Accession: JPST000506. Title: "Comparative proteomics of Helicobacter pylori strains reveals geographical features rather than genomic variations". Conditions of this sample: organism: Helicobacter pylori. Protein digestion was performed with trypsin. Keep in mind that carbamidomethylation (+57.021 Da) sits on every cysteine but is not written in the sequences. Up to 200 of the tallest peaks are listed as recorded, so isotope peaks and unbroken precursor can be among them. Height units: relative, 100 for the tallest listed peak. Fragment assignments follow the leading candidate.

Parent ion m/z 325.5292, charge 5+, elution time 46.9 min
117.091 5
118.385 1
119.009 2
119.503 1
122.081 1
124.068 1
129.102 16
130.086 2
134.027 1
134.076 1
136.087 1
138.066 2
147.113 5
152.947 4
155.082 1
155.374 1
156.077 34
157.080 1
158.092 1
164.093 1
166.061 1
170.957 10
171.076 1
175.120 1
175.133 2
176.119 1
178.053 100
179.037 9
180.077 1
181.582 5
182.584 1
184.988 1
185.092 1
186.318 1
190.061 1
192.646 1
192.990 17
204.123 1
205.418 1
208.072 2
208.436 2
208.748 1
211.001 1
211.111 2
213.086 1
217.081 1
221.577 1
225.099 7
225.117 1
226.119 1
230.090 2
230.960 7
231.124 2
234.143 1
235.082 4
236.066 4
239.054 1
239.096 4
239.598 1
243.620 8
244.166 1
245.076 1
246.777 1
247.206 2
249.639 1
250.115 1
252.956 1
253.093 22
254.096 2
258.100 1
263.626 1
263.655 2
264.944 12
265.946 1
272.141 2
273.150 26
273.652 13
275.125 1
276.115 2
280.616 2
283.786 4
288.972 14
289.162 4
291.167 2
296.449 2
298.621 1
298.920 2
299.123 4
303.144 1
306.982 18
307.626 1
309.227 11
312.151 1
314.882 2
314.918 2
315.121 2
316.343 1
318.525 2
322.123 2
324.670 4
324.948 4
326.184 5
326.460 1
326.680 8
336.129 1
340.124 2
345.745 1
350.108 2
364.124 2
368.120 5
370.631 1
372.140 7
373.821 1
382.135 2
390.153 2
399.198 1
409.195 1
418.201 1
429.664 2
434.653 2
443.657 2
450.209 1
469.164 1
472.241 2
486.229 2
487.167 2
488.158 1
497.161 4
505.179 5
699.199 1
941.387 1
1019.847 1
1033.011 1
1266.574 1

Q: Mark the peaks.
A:
134.076 → y(2)-NH3++
138.066 → y(1)-H2O+
156.077 → y(1)+
157.080 → y(1)+ M+1
208.436 → y(5)+++
225.099 → a(2)+
235.082 → b(2)-H2O+
243.620 → y(4)++
246.777 → y(6)+++
253.093 → b(2)+
254.096 → b(2)+ M+1
303.144 → y(5)-H2O++
312.151 → y(5)++
322.123 → precursor-NH3^5
340.124 → a(3)+
350.108 → b(3)-H2O+
364.124 → int. HDE-H2O
368.120 → b(3)+
373.821 → y(9)+++
382.135 → int. HDE
390.153 → int. HDH
399.198 → y(3)+
434.653 → b(7)-H2O++
443.657 → b(7)++
469.164 → int. EDHS
486.229 → y(4)+
487.167 → b(4)-H2O+
497.161 → int. HDED
505.179 → b(4)+

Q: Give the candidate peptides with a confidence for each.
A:
1. DHDHHDEDHSDKH, almost certain, 99%

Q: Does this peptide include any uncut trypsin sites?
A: Cleavage was missed after K12, for a total of 1.